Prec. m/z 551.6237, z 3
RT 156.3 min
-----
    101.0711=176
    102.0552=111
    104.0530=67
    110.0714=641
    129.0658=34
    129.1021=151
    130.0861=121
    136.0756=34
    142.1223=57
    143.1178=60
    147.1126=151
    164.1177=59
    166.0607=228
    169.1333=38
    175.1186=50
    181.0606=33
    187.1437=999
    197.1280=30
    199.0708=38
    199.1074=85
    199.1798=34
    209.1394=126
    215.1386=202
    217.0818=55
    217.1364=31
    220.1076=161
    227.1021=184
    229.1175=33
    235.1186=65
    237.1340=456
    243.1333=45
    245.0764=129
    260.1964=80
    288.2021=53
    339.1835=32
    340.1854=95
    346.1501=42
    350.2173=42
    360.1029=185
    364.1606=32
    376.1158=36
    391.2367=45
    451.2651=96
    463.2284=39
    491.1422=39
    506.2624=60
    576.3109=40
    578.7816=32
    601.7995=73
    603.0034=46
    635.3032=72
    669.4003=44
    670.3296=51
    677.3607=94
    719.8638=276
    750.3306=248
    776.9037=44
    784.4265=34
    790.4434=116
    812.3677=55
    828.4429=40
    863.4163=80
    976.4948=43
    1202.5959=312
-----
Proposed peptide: TIVHPELLDEDMLK
Estimated probability: 99%
Mods: none
Molecular formula: C73H121N17O24S
Bonds covered: 11 of 13
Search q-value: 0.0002
Neutral mass: 1651.849 Da
Order taken from the database: T1-I2, P5-E6
Fragment ions:
187.1437: a2
110.0714: imm(H)
237.1340: int. VH
1202.5959: y10
719.8638: y12(2+)
750.3306: y6
215.1386: b2
360.1029: int. DED
227.1021: int. PE
147.1126: y1
129.1021: y1-18
245.0764: int. DE
209.1394: int. VH-28
130.0861: y1-17
790.4434: b7
102.0552: imm(E)
451.2651: b4
340.1854: int. PEL
677.3607: b6
199.1074: int. PE-28
260.1964: y2
863.4163: y7
601.7995: y10(2+)
635.3032: y5
104.0530: imm(M)
235.1186: int. HP
506.2624: y4
217.0818: int. DE-28
670.3296: y11(2+)
391.2367: y3
243.1333: int. EL
976.4948: y8
346.1501: int. HPE-18
350.2173: int. IVH
491.1422: int. DEDM
463.2284: int. VHPE
376.1158: int. EDM
229.1175: int. LD
364.1606: int. HPE
339.1835: b6(2+)
197.1280: b2-18

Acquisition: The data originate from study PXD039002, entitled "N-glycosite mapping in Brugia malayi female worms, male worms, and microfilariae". Sample from Brugia malayi. Experimental condition: material: whole worms; time: adult male; treatment: PNGase F deglycosylation in 18O water; extract: total tryptic peptides (no enrichment). The proteins were cleaved with trypsin. Instrument used: Q Exactive.